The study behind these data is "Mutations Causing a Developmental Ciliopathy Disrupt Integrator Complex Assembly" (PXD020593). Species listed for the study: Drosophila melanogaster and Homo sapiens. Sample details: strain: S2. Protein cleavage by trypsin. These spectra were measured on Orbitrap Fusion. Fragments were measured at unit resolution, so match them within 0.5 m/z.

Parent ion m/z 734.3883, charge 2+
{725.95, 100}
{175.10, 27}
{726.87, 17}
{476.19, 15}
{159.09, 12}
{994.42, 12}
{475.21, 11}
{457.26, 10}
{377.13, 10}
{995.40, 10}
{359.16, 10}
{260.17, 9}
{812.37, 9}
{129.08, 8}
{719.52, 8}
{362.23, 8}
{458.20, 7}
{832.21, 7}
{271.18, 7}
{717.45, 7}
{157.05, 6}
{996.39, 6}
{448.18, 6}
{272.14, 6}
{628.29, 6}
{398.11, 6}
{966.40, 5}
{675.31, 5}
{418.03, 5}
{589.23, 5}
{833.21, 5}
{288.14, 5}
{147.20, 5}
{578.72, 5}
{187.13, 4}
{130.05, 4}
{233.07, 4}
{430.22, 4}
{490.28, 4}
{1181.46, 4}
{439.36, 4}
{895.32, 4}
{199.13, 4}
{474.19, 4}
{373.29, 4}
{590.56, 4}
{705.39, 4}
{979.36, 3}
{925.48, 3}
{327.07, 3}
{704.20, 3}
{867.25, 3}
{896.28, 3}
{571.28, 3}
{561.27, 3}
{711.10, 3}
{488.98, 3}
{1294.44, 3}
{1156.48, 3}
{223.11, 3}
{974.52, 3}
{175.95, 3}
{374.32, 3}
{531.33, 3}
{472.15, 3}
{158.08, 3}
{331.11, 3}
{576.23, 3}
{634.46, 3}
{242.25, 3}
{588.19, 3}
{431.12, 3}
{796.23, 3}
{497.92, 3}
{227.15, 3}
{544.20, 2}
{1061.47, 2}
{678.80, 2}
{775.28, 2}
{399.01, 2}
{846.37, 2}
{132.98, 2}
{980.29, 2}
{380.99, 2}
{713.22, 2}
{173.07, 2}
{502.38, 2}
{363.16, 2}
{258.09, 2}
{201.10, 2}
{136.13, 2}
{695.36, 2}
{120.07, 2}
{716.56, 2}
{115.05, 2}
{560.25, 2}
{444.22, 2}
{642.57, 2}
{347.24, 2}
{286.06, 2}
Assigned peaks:
m/z 175.10: y1 +R
m/z 288.14: y2 +I
m/z 474.19: y3 +W
m/z 974.52: y8
m/z 796.23: b7
m/z 895.32: b8 +V
m/z 994.42: b9 +V
m/z 271.18: y2-NH3
m/z 457.26: y3-NH3
m/z 227.15: b2-NH3
m/z 476.19: b4-H2O
m/z 129.08: a1
m/z 136.13: immonium Y
m/z 159.09: immonium W
Ranking:
1. RSYSQSSVVWIR (high, 99%)
Modifications: none
Precursor mass error: -0.7 ppm
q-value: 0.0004
From protein: Integrator complex subunit 14 (IntS14, Q9VPY0)
Precursor neutral mass: 1466.762 Da